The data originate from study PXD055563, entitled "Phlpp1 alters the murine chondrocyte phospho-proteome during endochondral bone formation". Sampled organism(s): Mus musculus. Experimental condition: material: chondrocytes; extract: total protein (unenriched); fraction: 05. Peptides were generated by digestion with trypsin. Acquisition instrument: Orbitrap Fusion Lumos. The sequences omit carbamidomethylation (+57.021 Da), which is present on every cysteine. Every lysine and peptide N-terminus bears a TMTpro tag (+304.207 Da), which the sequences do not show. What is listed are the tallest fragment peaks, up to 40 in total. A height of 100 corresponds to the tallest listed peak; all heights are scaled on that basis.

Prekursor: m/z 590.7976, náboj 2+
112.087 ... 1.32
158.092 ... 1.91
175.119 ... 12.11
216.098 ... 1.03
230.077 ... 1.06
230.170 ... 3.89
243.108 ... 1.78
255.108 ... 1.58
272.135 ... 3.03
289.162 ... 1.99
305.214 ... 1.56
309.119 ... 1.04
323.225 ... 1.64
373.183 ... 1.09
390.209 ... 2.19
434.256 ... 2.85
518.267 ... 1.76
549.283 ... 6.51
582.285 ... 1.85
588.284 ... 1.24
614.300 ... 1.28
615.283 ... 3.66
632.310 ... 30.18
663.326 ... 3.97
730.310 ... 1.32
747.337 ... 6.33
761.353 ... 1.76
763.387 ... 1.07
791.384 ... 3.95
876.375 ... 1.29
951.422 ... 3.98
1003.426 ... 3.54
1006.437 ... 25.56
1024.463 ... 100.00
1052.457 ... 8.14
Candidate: EDNQTNR (0.99)
Monoisotopic mass: 1179.5805 Da
Share of listed intensity explained: 36%
Backbone bonds with an ion: 6 of 6
Matched peaks: 175.12 -> y1 | 289.16 -> y2 | 390.21 -> y3 | 518.27 -> y4 | 632.31 -> y5 | 747.34 -> y6 | 434.26 -> b1 | 549.28 -> b2 | 663.33 -> b3 | 791.38 -> b4 | 158.09 -> y1-NH3 | 272.14 -> y2-NH3 | 373.18 -> y3-NH3 | 614.30 -> y5-H2O | 615.28 -> y5-NH3 | 730.31 -> y6-NH3 | 763.39 -> a4 | 582.29 -> precursor-NH3 2+ | 112.09 -> imm R-NH3 | 305.21 -> intact tag